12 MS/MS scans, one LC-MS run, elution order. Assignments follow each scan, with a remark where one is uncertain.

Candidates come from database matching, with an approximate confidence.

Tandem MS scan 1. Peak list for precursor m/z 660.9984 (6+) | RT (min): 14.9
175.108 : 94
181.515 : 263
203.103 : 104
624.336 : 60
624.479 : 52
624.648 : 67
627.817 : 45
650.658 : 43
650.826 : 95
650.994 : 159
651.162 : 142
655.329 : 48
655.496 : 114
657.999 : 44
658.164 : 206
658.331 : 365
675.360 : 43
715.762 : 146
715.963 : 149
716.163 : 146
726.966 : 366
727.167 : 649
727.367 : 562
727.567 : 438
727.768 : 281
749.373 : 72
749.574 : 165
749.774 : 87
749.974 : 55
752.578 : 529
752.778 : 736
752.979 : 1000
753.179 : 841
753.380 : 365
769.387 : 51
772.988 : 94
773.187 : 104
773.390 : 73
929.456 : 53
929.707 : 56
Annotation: -
ID: not identified

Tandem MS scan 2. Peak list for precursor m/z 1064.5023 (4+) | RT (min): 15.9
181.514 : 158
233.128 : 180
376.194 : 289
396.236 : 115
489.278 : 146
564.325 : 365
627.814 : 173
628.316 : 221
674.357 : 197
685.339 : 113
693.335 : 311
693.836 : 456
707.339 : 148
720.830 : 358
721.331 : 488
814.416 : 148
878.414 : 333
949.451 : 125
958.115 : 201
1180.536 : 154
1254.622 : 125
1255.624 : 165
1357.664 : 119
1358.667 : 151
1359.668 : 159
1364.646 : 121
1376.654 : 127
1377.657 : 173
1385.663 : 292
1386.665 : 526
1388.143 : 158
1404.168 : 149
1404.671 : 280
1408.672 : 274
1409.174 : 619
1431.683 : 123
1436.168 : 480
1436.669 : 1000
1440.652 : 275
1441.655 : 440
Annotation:
376.194 y4
489.278 y5 +I
674.357 y7 +GQ
878.414 y9 +GM[Oxidation]
949.451 y10 +A
1180.536 y13 +GSS
1440.652 y15 +PY
720.830 y15++
396.236 b4
564.325 b6 +PA
1254.622 b13
627.814 b13++
1385.663 b14 +M
693.335 b14++
814.416 y9-CH4SO
1376.654 y15-CH4SO
1357.664 a14
685.339 int PPPQQH
628.316 b13++ M+1
693.836 b14++ M+1
721.331 y15++ M+1
1255.624 b13 M+1
1358.667 a14 M+1
1359.668 a14 M+2
1377.657 y15-CH4SO M+1
1441.655 y15 M+1
ID: RAPAPAPYGTSANMPPPQQHPYQAAGSAPYGSSAGM[Oxidation]GQIGGSR (90%)

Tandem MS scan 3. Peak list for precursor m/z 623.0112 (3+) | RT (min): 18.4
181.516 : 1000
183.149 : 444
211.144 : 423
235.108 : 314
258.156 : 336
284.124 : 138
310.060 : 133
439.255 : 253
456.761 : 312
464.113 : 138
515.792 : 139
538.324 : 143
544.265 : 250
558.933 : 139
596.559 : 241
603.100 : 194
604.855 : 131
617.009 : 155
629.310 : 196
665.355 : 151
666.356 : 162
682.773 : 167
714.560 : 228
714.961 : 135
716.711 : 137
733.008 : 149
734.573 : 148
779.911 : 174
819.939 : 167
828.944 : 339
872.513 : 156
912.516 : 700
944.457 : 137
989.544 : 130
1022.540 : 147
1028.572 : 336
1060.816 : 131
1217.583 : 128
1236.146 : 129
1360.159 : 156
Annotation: -
ID: no peptide assigned

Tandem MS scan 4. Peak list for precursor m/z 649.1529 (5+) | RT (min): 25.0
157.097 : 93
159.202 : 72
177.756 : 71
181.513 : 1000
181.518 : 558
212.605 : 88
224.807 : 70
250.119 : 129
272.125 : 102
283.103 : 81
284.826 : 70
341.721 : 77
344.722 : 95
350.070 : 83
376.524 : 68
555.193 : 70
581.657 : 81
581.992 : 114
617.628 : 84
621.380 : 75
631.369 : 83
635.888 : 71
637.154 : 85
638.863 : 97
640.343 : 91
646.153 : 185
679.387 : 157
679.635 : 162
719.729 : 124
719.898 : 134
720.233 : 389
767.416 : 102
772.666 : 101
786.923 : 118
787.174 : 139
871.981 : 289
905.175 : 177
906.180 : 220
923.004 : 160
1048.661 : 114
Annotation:
640.343 y6
871.981 y17++
581.657 y17+++
905.175 y27+++
157.097 b2 +VG
272.125 b3 +D
581.992 y17+++ M+1
ID: VGDGAEPGVHVGPLITPAALDKVTAHVHDAVAK (60%) or another sequence or form (40%)

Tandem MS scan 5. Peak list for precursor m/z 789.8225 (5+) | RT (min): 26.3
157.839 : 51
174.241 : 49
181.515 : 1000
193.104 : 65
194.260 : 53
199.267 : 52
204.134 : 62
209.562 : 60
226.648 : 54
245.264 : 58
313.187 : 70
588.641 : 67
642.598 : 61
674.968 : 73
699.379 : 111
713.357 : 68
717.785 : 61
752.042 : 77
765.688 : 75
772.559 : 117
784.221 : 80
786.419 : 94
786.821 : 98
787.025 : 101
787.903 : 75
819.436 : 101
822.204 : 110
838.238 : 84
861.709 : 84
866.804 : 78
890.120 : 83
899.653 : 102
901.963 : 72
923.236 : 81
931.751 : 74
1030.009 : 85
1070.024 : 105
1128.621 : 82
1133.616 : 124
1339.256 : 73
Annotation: -
ID: no reliable match

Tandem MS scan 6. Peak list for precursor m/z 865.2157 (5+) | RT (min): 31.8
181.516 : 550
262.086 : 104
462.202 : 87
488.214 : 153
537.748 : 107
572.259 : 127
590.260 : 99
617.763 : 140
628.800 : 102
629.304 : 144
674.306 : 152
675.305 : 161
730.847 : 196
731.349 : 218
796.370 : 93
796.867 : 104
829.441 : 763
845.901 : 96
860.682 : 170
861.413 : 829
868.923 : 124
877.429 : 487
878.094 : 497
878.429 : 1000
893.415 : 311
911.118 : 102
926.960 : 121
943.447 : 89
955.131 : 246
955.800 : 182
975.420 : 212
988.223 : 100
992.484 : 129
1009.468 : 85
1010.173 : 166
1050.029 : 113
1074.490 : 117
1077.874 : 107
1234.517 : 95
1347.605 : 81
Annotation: -
ID: no reliable match

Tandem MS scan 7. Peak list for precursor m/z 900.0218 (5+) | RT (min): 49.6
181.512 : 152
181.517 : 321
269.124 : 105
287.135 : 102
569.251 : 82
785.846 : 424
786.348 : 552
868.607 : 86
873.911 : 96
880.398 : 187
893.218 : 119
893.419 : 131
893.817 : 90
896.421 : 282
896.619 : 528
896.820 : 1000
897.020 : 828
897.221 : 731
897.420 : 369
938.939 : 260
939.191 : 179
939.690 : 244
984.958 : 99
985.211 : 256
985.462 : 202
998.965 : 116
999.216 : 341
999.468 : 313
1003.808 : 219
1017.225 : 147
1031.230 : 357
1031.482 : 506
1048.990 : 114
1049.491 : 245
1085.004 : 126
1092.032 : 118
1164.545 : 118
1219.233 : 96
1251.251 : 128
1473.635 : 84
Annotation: -
ID: no reliable match

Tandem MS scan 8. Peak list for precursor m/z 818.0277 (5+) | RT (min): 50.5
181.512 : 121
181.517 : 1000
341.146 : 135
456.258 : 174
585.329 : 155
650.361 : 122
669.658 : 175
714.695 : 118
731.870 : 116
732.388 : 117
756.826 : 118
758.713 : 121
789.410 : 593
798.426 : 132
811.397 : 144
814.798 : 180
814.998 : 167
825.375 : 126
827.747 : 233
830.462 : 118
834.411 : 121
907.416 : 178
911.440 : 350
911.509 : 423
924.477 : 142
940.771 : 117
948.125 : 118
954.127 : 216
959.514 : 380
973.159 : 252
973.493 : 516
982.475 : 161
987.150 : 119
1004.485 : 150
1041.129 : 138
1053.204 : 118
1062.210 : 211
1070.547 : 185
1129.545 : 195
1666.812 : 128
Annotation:
732.388 y7
789.410 y8 +G
959.514 y10 +GL
585.329 y12++ +PL
798.426 b7
911.509 b8 +L
456.258 b8++
973.159 b28+++
1062.210 b31+++ +PLG
973.493 b28+++ M+1
ID: ASSRPLWLPGSTPPAHLKGDLPGDFGFDPLGLGANAESLK (60%) or another sequence or form (40%)

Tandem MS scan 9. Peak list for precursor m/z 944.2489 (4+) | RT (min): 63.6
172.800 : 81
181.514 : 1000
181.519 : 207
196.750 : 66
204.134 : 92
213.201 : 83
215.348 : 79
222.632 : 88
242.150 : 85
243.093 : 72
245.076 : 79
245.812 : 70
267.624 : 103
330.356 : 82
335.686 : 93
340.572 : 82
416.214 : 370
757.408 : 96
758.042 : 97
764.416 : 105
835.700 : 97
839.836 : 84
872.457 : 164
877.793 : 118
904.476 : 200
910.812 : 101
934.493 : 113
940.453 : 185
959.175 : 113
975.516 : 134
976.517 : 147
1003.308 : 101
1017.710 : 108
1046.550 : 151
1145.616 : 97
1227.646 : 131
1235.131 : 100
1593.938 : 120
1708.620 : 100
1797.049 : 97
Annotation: -
ID: no confident match

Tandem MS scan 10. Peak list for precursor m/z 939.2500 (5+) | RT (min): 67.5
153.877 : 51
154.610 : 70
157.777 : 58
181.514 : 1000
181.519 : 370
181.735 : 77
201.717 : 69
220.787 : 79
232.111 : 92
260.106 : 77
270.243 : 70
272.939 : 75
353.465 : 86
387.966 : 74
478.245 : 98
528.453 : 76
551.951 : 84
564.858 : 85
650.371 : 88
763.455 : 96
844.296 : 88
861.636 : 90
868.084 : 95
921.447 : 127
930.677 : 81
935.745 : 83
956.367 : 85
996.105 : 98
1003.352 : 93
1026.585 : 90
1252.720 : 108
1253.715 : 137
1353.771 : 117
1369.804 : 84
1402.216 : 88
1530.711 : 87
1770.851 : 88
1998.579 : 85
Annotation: -
ID: unknown

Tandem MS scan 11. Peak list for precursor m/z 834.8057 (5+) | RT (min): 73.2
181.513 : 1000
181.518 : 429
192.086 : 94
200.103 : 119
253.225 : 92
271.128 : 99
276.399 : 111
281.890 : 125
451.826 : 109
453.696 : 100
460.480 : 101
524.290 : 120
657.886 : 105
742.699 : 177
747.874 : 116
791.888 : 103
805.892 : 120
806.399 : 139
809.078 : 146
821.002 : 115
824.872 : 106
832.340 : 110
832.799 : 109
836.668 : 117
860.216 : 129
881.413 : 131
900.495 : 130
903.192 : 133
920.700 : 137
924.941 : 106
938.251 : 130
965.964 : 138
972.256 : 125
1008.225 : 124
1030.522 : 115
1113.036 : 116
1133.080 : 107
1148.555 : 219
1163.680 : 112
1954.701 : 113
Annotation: -
ID: unidentified

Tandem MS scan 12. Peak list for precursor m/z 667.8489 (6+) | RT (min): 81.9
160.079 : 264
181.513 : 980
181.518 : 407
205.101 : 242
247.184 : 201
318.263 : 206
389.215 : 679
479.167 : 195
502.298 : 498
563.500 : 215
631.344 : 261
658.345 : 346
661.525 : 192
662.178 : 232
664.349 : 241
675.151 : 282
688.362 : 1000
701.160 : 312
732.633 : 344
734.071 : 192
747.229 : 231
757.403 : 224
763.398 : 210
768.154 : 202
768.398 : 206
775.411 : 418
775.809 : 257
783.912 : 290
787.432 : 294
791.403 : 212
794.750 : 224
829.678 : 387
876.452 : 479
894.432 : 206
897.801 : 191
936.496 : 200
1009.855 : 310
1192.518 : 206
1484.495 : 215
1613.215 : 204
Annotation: -
ID: none found

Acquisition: Sampled organism(s): Chlamydomonas reinhardtii. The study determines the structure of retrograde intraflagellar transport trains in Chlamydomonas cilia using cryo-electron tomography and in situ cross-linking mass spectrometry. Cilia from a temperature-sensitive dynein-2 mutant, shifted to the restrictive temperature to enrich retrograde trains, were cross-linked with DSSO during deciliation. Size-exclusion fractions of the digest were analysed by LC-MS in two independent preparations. Deciliated cilia cross-linked in situ with 1 mM DSSO, acetone precipitated, reduced, alkylated, digested with trypsin/LysC, C18 desalted, fractionated by Superdex 30 size exclusion chromatography; Orbitrap Eclipse LC-MS with FAIMS at several compensation voltages. Conditions of this sample: strain: CC-4422 (dhc1b-3, mt+); genotype: dhc1b-3 temperature-sensitive dynein-2 heavy chain mutant; material: cilia; treatment: 34 °C for 10 hours, in situ DSSO cross-linking; medium: Tris-acetate-phosphate (TAP); extract: DSSO cross-linked peptides, size exclusion chromatography fraction; fraction: SEC B2. Digestion of the proteins employed trypsin. The instrument was Orbitrap Eclipse.